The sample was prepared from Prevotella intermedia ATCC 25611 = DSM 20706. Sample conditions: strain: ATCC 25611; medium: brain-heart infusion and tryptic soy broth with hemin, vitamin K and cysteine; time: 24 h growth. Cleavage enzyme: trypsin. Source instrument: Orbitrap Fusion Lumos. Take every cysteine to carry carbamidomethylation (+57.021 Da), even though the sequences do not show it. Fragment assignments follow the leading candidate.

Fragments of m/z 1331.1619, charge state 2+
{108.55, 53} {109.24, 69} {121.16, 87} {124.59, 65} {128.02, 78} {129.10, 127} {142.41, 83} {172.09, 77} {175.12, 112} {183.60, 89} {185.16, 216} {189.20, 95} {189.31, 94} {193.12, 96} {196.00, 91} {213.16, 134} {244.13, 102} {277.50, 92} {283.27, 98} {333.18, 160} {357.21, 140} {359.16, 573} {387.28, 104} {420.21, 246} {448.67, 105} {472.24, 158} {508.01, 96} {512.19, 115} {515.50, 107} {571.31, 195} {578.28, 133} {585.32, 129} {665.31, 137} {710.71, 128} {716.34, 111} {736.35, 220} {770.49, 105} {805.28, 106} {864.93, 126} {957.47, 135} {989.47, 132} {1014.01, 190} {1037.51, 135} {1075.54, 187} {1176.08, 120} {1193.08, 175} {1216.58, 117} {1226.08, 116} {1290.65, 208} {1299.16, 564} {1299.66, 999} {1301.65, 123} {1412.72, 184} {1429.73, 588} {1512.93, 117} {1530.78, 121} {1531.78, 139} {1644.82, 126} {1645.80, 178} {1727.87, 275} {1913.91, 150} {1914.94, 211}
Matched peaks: 129.10 is y1-H2O, 185.16 is a2, 213.16 is b2, 244.13 is VSG internal, 333.18 is y3, 357.21 is b4, 359.16 is SGVD internal, 420.21 is y4, 571.31 is b6, 578.28 is y6, 665.31 is y7, 736.35 is y8, 957.47 is y18-CH4SO^2+, 989.47 is y18^2+, 1037.51 is y19-NH3^2+, 1075.54 is y11, 1216.58 is y23-NH3^2+, 1299.16 is precursor-CH4SO^2+, 1299.66 is precursor-CH4SO^2+ iso1, 1429.73 is y14, 1530.78 is y15, 1531.78 is y15 iso1, 1644.82 is y16, 1727.87 is y17-CH4SO
ID: LVSGVDIWM[Oxidation]NTPTRPLEASGTSGEK
Assignment confidence: confident, 99%
Elemental formula: C114H185N31O40S; Monoisotopic mass: 2660.3116 Da; Precursor mass error: -0.9 ppm; Cleavages seen: 13 of 24; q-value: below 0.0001; Order not fixed by the main ion series: L1-V2, S3-G4, V5-D6, W8-M9, P12-R14, P15-E17, G20-T21, G23-K25